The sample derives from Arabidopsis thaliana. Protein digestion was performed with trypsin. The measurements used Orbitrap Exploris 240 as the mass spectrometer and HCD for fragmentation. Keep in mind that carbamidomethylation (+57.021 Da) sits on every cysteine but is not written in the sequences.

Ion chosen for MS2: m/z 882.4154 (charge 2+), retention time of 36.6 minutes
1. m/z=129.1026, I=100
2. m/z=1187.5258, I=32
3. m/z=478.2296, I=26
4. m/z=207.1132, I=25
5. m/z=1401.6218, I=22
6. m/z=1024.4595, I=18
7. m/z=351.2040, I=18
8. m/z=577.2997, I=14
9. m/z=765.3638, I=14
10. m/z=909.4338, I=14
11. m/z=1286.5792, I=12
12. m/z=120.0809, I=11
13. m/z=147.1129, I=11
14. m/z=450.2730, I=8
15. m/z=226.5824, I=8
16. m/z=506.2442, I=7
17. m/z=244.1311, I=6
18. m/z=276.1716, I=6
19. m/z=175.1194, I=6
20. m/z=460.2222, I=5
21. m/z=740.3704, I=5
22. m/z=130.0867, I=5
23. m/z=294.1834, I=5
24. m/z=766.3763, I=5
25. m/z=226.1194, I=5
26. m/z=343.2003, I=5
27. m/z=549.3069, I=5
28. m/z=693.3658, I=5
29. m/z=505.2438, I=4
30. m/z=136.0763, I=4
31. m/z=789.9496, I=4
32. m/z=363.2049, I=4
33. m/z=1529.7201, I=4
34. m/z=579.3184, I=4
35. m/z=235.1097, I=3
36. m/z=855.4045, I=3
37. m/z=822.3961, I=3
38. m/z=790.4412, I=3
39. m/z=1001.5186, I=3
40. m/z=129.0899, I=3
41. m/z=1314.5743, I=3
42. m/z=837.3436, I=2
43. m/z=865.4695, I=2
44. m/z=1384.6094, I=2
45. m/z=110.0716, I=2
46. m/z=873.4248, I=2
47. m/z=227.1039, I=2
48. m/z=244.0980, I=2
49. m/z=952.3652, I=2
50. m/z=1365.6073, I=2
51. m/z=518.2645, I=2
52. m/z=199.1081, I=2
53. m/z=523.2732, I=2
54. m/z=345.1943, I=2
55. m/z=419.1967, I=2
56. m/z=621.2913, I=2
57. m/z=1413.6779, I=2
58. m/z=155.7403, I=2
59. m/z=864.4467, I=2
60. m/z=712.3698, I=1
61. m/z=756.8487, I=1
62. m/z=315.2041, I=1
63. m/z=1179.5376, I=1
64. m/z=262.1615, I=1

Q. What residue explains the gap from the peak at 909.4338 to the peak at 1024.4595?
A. That is a gap of 115.0257, so it matches aspartate (D) (residue mass 115.0269).

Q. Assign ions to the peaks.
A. {"147.1129": "y1 +K", "294.1834": "y2 +F", "351.2040": "y3 +G", "450.2730": "y4 +V", "579.3184": "y5 +E", "693.3658": "y6 +N", "822.3961": "y7 +E", "909.4338": "y8 +S", "1024.4595": "y9 +D", "1187.5258": "y10 +Y", "1286.5792": "y11 +V", "1401.6218": "y12 +D", "1529.7201": "y13 +K", "765.3638": "y13^2", "235.1097": "b2 +SF", "363.2049": "b3 +K", "478.2296": "b4 +D", "577.2997": "b5 +V", "740.3704": "b6 +Y", "855.4045": "b7 +D", "1314.5743": "b11", "129.1026": "y1-18", "130.0867": "y1-17", "276.1716": "y2-18", "1384.6094": "y12-17", "756.8487": "y13-17^2", "345.1943": "b3-18", "460.2222": "b4-18", "419.1967": "b7-18^2", "207.1132": "a2", "549.3069": "a5", "712.3698": "a6", "244.1311": "internal-KD", "343.2003": "internal-KDV", "120.0809": "F immonium", "136.0763": "Y immonium"}

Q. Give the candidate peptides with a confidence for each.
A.
  SFKDVYDSENEVGFK | 0.99